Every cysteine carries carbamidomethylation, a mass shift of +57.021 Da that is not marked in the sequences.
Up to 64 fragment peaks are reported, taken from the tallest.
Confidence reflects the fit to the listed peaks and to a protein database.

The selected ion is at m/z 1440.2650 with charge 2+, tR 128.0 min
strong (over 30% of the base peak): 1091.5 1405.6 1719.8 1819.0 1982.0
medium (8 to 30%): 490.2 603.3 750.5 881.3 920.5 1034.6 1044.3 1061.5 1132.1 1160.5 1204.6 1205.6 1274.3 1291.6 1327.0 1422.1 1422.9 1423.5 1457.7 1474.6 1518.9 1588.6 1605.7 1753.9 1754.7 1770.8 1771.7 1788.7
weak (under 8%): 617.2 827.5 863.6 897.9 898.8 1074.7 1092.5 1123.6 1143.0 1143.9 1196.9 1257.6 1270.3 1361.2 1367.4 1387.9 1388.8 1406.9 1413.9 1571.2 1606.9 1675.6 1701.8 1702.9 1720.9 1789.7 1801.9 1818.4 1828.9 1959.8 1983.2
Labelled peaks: y4 at 490.2, y5 +I at 603.3, y6 +F at 750.5, y7 +L at 863.6, y8 +G at 920.5, y9 +N at 1034.6, y10 +G at 1091.5, y11 +I at 1204.6, y12 +S at 1291.6, y13 +N at 1405.6, y14 +I at 1518.9, y15 +S at 1605.7, y16 +N at 1719.8, y17 +V at 1819.0, y18 +Y at 1982.0, y21^2 +PLA at 1132.1, y23^2 +EF at 1270.3, y24^2 +N at 1327.0, b5 at 617.2, b7 +PL at 827.5, b9 +AY at 1061.5, b10 +V at 1160.5, b13 +NSI at 1474.6, b14 +N at 1588.6, b16 +SI at 1788.7, b18 +GN at 1959.8, y13-17 at 1388.8, y16-18 at 1701.8, y17-17 at 1801.9, b8-17 at 881.3, b9-17 at 1044.3, b11-17 at 1257.6, b13-17 at 1457.7, b16-18 at 1770.8, b17-17 at 1828.9, y10 M+1 at 1092.5, y15 M+1 at 1606.9, y16 M+1 at 1720.9, b16-18 M+1 at 1771.7, b16 M+1 at 1789.7, y18 M+1 at 1983.2
Peptide: ILNEFPLAYVNSINSIGNGLFIDVEK
Confidence: 99%
PTMs: none | Precursor mass error: +1.3 ppm | Matched intensity: 79% | Organism: Saccharomyces cerevisiae | Precursor neutral mass: 2878.515 Da | Order not shown by the fragments: E4-F5, P6-L7, D23-K26

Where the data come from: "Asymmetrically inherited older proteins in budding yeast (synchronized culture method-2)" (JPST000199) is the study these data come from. The specimen is from Saccharomyces cerevisiae. The study seeks yeast proteins whose older copies are preferentially retained by mother cells at division, which may contribute to replicative aging. Virgin G1 cells were grown through one synchronized cycle while newly synthesized proteins were labelled with stable-isotope amino acids; mother and daughter cells were then separated and their proteomes analysed in three datasets, each fractionated. Sample details: run type: fraction series; material: daughter cells; time: one synchronized cell cycle from virgin G1 cells; fraction: 3. Cleaved with trypsin. Source instrument: LTQ Orbitrap. Fragment tolerance: 0.5 m/z.